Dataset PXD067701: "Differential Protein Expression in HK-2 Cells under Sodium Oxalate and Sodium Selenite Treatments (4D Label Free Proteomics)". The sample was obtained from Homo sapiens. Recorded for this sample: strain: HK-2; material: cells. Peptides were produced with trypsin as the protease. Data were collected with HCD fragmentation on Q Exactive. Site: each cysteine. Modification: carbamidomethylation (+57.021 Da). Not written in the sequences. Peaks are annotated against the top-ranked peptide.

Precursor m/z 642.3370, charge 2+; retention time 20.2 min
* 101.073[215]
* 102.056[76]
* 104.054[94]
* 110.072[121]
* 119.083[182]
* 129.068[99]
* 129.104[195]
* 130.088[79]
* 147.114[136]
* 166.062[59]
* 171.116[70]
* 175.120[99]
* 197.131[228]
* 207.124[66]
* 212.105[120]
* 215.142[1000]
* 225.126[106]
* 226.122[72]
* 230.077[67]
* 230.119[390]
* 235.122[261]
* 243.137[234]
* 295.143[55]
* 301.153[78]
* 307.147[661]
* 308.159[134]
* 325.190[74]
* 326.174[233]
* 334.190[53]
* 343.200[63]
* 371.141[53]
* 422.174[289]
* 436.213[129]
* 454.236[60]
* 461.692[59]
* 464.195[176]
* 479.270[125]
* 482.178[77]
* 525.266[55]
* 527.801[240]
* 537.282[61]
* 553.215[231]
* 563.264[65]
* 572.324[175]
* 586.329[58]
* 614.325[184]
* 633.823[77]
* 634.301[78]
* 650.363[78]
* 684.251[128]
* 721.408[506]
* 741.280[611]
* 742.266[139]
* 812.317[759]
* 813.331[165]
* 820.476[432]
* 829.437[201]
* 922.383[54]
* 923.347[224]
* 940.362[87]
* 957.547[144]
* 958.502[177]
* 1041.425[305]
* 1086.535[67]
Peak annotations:
175.12,y1
537.28,y4
650.36,y5
721.41,y6
820.48,y7
957.55,y8
479.27,y8 2+
527.80,y9 2+
230.08,b2
464.20,b4
563.26,b5
634.30,b6
633.82,precursor-NH3 2+
101.07,imm(Q)
110.07,imm(H)
Putative IDs:
#1 DNPHVALYQAR (99%)
Modifications: none
Monoisotopic mass: 1282.6418 Da
Bond coverage: 7 of 10
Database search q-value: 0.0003
Protein: Hypoxia up-regulated protein 1 (HYOU1, Q9Y4L1)
Species: Homo sapiens
Neutral mass: 1282.659 Da
Peptide ends: one end was not made by the enzyme